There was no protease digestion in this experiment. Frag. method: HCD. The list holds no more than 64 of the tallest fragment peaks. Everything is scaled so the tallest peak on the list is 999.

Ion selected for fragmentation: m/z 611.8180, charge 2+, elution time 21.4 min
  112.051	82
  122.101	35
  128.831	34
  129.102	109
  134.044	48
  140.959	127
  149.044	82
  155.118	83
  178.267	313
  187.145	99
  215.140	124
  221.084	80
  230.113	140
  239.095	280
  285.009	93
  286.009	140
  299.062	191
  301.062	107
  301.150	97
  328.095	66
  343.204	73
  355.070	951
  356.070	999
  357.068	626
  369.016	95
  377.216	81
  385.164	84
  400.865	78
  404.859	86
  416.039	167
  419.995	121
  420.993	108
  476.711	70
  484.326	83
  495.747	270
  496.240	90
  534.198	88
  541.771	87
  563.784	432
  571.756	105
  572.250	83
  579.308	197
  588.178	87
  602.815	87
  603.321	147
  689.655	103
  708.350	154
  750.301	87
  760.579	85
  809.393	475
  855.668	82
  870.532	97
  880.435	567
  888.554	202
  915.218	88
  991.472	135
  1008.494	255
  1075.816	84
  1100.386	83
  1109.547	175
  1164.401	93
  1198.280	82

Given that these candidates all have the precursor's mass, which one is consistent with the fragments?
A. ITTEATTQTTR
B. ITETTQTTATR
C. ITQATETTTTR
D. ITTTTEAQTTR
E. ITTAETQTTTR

C (ITQATETTTTR).

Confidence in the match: firm, 99%
Annotation:
187.145 → a2
215.140 → b2
301.150 → internal TQA
343.204 → b3
377.216 → y3
495.747 → y9-H2O++
496.240 → y9-NH3++
579.308 → y5
602.815 → prec-H2O++
708.350 → y6
809.393 → y7
880.435 → y8
991.472 → y9-NH3
1008.494 → y9
1109.547 → y10